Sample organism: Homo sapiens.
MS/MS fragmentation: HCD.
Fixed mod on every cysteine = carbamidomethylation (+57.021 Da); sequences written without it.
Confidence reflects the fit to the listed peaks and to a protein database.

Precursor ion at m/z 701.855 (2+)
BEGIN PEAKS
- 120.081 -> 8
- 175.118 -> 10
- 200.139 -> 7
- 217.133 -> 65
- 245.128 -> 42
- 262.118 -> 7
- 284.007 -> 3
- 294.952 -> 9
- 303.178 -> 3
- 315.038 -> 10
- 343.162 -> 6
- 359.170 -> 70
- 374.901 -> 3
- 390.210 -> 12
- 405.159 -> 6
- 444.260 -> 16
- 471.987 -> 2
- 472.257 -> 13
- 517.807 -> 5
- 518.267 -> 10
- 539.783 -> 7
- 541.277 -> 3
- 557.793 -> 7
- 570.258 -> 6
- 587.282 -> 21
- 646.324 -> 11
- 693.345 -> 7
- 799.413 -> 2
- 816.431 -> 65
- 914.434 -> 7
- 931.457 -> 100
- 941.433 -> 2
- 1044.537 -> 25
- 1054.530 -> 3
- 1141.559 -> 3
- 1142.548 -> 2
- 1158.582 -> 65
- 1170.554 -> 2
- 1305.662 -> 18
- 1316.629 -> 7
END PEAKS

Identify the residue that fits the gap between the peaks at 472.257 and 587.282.
The residue matching the gap of 115.025 is aspartate (D), residue mass 115.027.

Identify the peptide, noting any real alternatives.
1) PFNIDLGQQSQR	firm

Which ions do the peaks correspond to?
120.081 [F immonium] | 175.118 [y1] | 217.133 [a2] | 245.128 [b2] | 262.118 [internal FN] | 303.178 [y2] | 343.162 [internal NID] | 359.170 [b3] | 390.210 [y3] | 444.260 [a4] | 472.257 [b4] | 518.267 [y4] | 570.258 [b5-NH3] | 587.282 [b5] | 646.324 [y5] | 693.345 [precursor-NH3^2] | 799.413 [y7-NH3] | 816.431 [y7] | 914.434 [y8-NH3] | 931.457 [y8] | 1044.537 [y9] | 1141.559 [y10-NH3] | 1158.582 [y10] | 1305.662 [y11]